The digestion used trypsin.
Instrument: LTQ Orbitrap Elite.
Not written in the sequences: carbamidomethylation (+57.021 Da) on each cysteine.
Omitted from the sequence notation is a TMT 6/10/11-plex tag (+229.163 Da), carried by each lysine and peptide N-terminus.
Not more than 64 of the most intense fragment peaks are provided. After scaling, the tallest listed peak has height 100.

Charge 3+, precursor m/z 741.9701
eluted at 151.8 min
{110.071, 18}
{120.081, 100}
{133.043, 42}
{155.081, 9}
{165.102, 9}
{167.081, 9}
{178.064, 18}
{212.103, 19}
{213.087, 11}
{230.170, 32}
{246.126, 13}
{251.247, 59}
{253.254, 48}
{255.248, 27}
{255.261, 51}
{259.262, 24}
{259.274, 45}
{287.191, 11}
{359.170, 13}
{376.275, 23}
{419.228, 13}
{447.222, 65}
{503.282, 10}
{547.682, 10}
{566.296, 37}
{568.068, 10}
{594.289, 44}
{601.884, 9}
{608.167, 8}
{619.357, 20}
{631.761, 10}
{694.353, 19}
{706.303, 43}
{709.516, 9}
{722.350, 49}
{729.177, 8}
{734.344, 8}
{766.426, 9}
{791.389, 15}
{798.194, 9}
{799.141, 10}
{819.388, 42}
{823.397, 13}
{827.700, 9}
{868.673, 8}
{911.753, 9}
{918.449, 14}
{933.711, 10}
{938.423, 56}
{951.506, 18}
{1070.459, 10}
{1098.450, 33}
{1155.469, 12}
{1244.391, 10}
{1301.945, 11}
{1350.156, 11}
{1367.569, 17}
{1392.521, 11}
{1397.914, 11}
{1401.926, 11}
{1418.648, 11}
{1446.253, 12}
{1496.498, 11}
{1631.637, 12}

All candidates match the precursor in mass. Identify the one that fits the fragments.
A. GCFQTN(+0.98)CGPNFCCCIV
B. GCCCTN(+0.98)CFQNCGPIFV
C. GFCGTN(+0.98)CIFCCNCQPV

A fits best. The b and y ion matches total 8 for A, 2 for B and 2 for C.

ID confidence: confident, 99%
Peak identities: b1 (287.191), b2 (447.222), b3 (594.289), b4 (722.350), b5 (823.397), b6 (938.423), b7 (1098.450), b8 (1155.469), a2 (419.228), a3 (566.296), a4 (694.353), a7 (1070.459), int(PNF) (359.170), immonium F (120.081), immonium C(cam) (133.043), tag ion (230.170)